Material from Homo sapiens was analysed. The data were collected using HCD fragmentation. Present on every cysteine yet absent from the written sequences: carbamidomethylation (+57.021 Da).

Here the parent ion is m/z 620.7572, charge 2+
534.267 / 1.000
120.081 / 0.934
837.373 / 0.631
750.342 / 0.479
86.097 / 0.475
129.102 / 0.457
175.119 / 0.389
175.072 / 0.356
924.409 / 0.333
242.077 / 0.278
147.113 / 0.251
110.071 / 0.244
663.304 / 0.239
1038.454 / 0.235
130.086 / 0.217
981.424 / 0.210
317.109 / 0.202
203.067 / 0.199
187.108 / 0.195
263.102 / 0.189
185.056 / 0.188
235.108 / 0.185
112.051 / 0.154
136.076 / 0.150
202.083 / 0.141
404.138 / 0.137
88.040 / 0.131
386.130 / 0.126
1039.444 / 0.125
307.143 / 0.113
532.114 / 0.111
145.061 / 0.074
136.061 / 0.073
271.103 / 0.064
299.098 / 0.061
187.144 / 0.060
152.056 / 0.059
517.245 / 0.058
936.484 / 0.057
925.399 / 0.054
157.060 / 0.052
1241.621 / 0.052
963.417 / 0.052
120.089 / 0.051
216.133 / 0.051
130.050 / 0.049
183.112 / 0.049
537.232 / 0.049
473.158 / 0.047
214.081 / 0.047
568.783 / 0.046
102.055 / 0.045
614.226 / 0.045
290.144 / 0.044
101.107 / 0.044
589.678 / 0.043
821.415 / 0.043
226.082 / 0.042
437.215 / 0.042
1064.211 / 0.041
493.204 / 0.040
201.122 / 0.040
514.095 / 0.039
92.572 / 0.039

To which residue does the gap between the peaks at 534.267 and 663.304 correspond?
Peak-to-peak difference 129.037; matches glutamate (E), residue mass 129.043.

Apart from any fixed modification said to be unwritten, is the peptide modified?
No modifications to list.

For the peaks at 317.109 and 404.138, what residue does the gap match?
Delta = 87.029; match: serine (S) (residue mass 87.032).

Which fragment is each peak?
88.04 a1, 102.06 Imm-E, 120.08 Imm-F, 145.06 internal SG, 175.07 a2, 175.12 y1, 185.06 b2-H2O, 202.08 internal SGG, 203.07 b2, 235.11 internal FD-CO, 242.08 b3-H2O, 263.10 internal FD, 290.14 y2, 299.10 b4-H2O, 317.11 b4, 386.13 b5-H2O, 404.14 b5, 437.22 y3, 473.16 b6-H2O, 517.25 y4-NH3, 534.27 y4, 663.30 y5, 750.34 y6, 837.37 y7, 924.41 y8, 963.42 y9-H2O, 981.42 y9, 1038.45 y10

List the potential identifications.
DSGGSSSEPFDR 99%

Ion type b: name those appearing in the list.
b2, b4 and b5.

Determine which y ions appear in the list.
y1, y2, y3, y4, y5, y6, y7, y8, y9 and y10.